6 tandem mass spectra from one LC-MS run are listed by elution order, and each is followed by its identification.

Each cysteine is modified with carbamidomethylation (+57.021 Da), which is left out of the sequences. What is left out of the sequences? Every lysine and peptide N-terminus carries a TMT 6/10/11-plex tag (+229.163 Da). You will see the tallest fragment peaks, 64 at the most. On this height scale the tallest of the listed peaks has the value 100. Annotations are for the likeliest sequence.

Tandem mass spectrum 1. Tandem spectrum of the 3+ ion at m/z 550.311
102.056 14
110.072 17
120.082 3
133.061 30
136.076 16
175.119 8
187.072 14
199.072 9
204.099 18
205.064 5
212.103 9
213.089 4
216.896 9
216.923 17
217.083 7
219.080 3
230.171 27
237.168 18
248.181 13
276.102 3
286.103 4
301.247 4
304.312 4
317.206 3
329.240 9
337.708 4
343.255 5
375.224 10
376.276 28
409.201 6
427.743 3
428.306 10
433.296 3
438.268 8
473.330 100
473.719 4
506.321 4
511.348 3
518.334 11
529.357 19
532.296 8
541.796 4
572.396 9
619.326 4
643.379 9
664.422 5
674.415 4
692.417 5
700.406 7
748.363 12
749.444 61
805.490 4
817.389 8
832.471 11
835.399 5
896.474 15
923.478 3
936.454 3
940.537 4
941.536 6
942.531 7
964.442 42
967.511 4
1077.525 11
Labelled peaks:
376.276,y1
473.330,y2
237.168,y2^2
572.396,y3
317.206,b1
532.296,b3
619.326,b4
748.363,b5
835.399,b6
964.442,b7
1077.525,b8
817.389,b6-H2O
936.454,a7
102.056,immonium E
230.171,cleaved tag
Best match: SSQSESEIVPK, confident, 99%
Chemical formula: C65[13C]8H123N15[15N]2O25
Theoretical neutral mass: 1647.9085 Da
Matched intensity: 39%
Protein match: HBS1-like protein (Hbs1l, Q6AXM7)
Stretches of unproven order: S2-Q3

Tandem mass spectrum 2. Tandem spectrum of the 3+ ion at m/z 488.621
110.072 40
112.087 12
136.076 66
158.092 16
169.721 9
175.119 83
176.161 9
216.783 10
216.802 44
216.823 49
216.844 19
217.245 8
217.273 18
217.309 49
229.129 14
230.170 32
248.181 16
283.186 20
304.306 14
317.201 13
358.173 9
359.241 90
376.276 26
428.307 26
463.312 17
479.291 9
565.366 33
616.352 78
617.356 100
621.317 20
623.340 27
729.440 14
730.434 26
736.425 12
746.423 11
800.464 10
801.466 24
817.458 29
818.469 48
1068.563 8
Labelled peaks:
376.276,y1
463.312,y2
623.340,y3
736.425,y4
428.307,b2
565.366,b3
283.186,b3^2
110.072,immonium H
136.076,immonium Y
230.170,cleaved tag
Best match: VVHYLCSK, confident, 99%
Chemical formula: C61[13C]8H112N14[15N]2O16S
Theoretical neutral mass: 1462.8372 Da
Matched intensity: 26%
Protein match: Lysosomal phospholipase A and acyltransferase (Pla2g15, Q675A5)
Stretches of unproven order: V1-V2

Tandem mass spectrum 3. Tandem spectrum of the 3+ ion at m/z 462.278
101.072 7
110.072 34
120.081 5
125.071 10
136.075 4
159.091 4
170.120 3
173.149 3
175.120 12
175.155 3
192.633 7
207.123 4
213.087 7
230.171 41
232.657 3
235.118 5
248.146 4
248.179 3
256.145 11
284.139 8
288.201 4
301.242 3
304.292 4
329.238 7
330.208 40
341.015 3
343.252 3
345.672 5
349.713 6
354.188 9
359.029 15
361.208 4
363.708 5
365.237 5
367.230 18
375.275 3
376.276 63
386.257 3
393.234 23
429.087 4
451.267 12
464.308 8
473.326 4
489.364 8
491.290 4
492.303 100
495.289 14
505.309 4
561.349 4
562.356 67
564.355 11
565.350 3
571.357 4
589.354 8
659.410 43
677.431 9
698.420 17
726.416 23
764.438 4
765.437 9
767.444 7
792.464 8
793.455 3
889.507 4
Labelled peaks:
376.276,y1
562.356,y2
659.410,y3
330.208,y3^2
393.234,b1
492.303,b2
589.354,b3
726.416,b4
363.708,b4^2
365.237,a1
464.308,a2
698.420,a4
207.123,int. PH-CO
235.118,int. PH
256.145,int. PW-CO
284.139,int. PW
110.072,immonium H
136.075,immonium Y
159.091,immonium W
230.171,cleaved tag
Best match: YVPHPWK, confident, 98%
Chemical formula: C63[13C]8H103N13[15N]2O13
Theoretical neutral mass: 1383.8069 Da
Matched intensity: 65%
Stretches of unproven order: none

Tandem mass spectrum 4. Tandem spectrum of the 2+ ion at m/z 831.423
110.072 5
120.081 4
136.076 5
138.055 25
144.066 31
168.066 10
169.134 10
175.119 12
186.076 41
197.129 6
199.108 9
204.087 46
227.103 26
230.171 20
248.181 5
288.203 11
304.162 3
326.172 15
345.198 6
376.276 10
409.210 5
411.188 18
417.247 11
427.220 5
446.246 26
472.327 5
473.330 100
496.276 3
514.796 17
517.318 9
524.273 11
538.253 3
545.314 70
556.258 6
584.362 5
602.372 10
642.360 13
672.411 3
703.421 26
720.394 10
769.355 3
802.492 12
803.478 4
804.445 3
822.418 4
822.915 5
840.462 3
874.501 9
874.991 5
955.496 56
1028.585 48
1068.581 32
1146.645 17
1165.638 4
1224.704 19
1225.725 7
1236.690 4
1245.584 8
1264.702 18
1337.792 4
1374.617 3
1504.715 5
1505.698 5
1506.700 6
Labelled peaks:
175.119,y1
288.203,y2
417.247,y3
345.198,b1
769.355,b5
1245.584,b9
1374.617,b10
822.418,p-H2O^2
120.081,immonium F
136.076,immonium Y
230.171,cleaved tag
822.915,p-H2O^2+i
Best match: DSSYSFTLDELR, probable, 90%
Chemical formula: C70[13C]4H113N16[15N]O26
Theoretical neutral mass: 1660.8147 Da
Matched intensity: 10%
Protein match: Melanotransferrin (Meltf, A6IRV3)
Stretches of unproven order: S2-S5, F6-D9

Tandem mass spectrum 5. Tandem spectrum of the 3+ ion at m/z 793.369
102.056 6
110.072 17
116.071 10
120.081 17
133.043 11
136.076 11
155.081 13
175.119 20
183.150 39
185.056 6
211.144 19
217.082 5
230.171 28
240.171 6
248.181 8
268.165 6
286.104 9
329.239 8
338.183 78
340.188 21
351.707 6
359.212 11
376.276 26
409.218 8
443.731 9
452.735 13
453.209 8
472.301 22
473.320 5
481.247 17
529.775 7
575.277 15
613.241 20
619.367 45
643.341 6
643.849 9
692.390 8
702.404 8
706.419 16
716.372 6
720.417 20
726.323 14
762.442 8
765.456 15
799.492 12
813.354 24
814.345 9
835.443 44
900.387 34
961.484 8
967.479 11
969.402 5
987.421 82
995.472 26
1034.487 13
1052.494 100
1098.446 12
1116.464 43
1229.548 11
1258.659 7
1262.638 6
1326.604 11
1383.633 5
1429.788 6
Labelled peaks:
175.119,y1
338.183,y2
453.209,y3
613.241,y4
726.323,y5
813.354,y6
900.387,y7
987.421,y8
1116.464,y9
1229.548,y10
1326.604,y11
1383.633,y12
359.212,b1
472.301,b2
619.367,b3
720.417,b4
835.443,b5
995.472,b6
1052.494,b7
1262.638,b9
969.402,y8-H2O
1098.446,y9-H2O
702.404,b4-H2O
1034.487,b7-H2O
967.479,a6
155.081,int. GP
183.150,int. PL-CO
211.144,int. PL
217.082,int. TD
268.165,int. GPL
340.188,int. PLE
102.056,immonium E
120.081,immonium F
133.043,immonium C(cam)
136.076,immonium Y
230.171,cleaved tag
Best match: ELFTDCGPLESSSLCDYR, confident, 99%
Chemical formula: C98[13C]4H157N24[15N]O36S2
Theoretical neutral mass: 2377.0769 Da
Matched intensity: 75%
Protein match: H(+)/Cl(-) exchange transporter 3 (Clcn3, P51792)
Stretches of unproven order: none

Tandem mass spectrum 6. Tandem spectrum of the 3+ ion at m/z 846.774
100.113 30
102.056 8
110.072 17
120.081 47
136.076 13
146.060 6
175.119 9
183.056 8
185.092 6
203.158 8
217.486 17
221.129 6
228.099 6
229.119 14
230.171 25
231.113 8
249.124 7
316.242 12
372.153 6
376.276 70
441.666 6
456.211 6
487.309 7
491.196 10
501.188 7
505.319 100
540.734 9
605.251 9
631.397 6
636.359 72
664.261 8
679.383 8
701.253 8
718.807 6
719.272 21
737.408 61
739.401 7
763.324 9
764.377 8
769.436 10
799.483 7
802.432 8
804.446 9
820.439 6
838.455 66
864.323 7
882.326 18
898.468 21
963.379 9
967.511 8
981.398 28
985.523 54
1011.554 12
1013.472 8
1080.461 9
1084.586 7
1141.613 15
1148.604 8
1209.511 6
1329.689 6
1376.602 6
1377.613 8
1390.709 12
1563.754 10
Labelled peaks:
376.276,y1
505.319,y2
769.436,y4
898.468,y5
1011.554,y6
1148.604,y7
739.401,y10^2
804.446,b5
1390.709,b10
764.377,b11^2
487.309,y2-H2O
102.056,immonium E
110.072,immonium H
120.081,immonium F
136.076,immonium Y
230.171,cleaved tag
Best match: EANLFQESLEHIETYEK, confident, 99%
Chemical formula: C108[13C]8H178N24[15N]2O37
Theoretical neutral mass: 2537.3055 Da
Matched intensity: 36%
Protein match: RCG36843 (Naa16, A6HTY9)
Stretches of unproven order: E1-F5, Q6-E7, S8-E10, T14-Y15

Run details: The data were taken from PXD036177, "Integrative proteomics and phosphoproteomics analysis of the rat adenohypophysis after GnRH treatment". The sample was sourced from Rattus norvegicus. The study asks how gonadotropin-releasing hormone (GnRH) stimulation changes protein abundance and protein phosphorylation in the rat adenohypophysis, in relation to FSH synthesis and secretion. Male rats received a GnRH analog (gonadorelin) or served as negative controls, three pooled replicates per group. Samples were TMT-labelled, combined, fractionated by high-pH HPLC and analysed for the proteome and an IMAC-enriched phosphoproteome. Sample conditions: material: adenohypophysis; multiplexed conditions: negative control and GnRH (gonadorelin) treated. enzyme=trypsin. Fragmentation by HCD; spectra measured on Q Exactive HF.